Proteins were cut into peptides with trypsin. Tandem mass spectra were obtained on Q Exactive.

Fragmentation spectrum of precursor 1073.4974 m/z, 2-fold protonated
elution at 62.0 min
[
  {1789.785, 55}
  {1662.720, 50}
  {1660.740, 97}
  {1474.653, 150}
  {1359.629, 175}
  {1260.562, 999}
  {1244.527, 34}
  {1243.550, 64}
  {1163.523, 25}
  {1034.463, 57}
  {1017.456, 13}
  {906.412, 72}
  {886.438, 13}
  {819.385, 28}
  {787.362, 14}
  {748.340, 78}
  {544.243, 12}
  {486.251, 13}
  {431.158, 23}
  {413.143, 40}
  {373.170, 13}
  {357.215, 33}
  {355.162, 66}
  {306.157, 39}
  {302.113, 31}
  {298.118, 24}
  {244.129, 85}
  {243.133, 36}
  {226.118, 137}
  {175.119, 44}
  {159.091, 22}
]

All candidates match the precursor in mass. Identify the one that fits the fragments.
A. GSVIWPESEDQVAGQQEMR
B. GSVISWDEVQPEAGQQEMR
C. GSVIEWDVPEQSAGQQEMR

C

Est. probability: 99%
Explained peaks: 175.119 y1; 306.157 y2; 748.340 y6; 819.385 y7; 906.412 y8; 1034.463 y9; 1163.523 y10; 1260.562 y11; 1359.629 y12; 1474.653 y13; 1660.740 y14; 1789.785 y15; 244.129 b3; 357.215 b4; 486.251 b5; 787.362 b7; 886.438 b8; 1017.456 y9-NH3; 1243.550 y11-NH3; 226.118 b3-H2O; 243.133 IE internal; 302.113 WD internal; 355.162 PEQ internal; 413.143 EWD-H2O internal; 431.158 EWD internal; 544.243 IEWD internal; 159.091 W immonium